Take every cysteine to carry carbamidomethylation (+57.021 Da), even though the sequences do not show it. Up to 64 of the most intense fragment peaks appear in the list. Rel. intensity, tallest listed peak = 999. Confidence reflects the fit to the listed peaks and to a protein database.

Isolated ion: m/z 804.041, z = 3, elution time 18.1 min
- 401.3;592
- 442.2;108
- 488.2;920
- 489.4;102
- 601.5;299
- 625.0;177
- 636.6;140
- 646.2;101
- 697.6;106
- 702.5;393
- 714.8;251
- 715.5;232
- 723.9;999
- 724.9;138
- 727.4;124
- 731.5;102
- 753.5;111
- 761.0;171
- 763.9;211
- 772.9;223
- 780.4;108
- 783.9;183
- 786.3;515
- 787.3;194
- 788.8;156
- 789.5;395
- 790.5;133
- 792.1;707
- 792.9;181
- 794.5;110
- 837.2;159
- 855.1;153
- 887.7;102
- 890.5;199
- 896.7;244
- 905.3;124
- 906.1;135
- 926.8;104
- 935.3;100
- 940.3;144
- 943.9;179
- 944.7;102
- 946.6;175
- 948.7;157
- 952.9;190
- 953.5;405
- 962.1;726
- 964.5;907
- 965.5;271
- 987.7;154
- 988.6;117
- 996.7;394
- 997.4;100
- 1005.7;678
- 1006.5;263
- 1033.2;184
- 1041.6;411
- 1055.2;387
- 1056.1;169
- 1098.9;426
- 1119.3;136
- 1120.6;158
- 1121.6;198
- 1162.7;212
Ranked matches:
- TLNPHNASEPTQDDTSTLSPER (0.99)
Modifications: none
Calculated monoisotopic mass: 2409.1044 Da
Protein match: Uncharacterized protein (Tb05.30H13.670, Q57VB2)
Protein's organism: Trypanosoma brucei
Fragment assignments:
| m/z | ion |
|---|---|
| 401.3 | y3 |
| 488.2 | y4 |
| 489.4 | y4 iso1 |
| 601.5 | y5 |
| 625.0 | y11++ |
| 646.2 | b12++ |
| 702.5 | y6 |
| 723.9 | y13++ |
| 761.0 | b14++ |
| 788.8 | y14++ |
| 789.5 | y7 |
| 790.5 | y7 iso1 |
| 855.1 | b16++ |
| 890.5 | y8 |
| 962.1 | b18++ |
| 964.5 | b9 |
| 965.5 | b9 iso1 |
| 996.7 | b19-H2O++ |
| 1005.7 | y9 or b19++ |
| 1041.6 | y19++ |
| 1098.9 | y20++ |
| 1120.6 | y10 |
| 1162.7 | b11 |

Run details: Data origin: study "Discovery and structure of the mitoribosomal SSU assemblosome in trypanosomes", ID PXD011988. The sample was sourced from Trypanosoma brucei brucei TREU927. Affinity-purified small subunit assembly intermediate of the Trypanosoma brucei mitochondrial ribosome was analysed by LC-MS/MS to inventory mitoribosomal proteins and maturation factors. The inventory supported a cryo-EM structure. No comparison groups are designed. Experimental condition: strain: TREU927; material: affinity-purified mitoribosomal small subunit assembly intermediate. Cleaved with trypsin. Analysis was carried out on LTQ Orbitrap Elite. MS2 resolution: low (0.5 m/z tolerance).